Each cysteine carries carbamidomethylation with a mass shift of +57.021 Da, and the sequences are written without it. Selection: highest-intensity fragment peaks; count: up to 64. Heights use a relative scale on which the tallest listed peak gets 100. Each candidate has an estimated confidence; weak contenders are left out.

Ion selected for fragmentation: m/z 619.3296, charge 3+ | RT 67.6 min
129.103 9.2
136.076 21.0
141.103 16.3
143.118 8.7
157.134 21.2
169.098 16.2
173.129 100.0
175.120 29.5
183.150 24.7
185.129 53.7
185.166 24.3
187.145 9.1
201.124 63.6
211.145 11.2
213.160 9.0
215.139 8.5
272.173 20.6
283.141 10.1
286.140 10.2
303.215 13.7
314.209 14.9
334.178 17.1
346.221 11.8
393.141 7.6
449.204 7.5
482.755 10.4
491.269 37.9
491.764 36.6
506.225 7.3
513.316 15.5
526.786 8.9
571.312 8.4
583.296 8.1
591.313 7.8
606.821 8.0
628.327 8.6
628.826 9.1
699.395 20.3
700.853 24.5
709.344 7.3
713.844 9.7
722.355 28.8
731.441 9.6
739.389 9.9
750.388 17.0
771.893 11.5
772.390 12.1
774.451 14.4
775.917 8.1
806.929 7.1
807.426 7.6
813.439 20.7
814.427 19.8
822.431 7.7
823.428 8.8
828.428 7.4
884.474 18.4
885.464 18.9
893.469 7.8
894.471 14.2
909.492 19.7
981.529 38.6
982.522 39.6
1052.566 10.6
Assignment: unidentified
Measured neutral mass: 1854.967 Da

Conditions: The origin of the sample is Methanococcus maripaludis. The study asks which genes and proteins of the methanogenic archaeon Methanococcus maripaludis respond to selenium supply. Five replicate cultures grown with selenite (culture 0) were serially passaged eight times in selenium-free medium (cultures 1 to 8), and the proteome and transcriptome of selenium-adequate and selenium-depleted cells were compared. Selenium sources and putative transporter mutants were further tested with a reporter strain. Experimental condition: strain: JJ (DSM 2067); genome: CP026606; material: cells; medium: McSe medium. Protein cleavage by trypsin. Spectra were recorded on Q Exactive using HCD fragmentation.